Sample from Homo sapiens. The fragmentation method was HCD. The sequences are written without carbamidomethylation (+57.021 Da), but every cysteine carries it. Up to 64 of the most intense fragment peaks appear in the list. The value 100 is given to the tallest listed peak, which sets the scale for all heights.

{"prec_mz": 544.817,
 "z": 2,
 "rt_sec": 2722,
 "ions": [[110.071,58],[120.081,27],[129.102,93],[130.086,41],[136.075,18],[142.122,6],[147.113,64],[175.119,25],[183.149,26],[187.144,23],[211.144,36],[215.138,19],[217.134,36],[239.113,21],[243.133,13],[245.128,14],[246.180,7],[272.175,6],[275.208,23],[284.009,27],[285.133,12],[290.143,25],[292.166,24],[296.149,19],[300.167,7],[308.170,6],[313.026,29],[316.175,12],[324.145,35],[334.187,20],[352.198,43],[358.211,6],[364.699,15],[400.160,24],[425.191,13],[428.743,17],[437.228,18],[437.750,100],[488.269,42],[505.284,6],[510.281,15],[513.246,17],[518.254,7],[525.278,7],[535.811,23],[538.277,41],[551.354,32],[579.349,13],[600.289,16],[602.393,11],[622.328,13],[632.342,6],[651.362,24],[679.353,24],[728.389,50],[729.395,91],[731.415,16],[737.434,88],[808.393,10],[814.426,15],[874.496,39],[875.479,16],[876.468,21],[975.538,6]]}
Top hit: LTHWIYKK - 0.99
Mods: none
Monoisotopic mass: 1087.6179 Da
Explained intensity: 59%
Backbone bonds with an ion: 7 of 7
Observed mass: 1087.619 Da
Ions assigned: Imm-H 110.071 | y1-H2O 129.102 | y1-NH3 130.086 | Imm-Y 136.075 | y1 147.113 | a2 187.144 | b2 215.138 | internal TH 239.113 | y2 275.208 | internal YK 292.166 | internal HW-CO 296.149 | internal HW 324.145 | b3-H2O 334.187 | b3 352.198 | internal THW 425.191 | internal HWI 437.228 | y6^2 437.750 | y7^2 488.269 | a4 510.281 | prec-H2O^2 535.811 | b4 538.277 | y4 551.354 | internal HWIY 600.289 | b5 651.362 | y5 737.434 | b6 814.426 | y6 874.496 | y7 975.538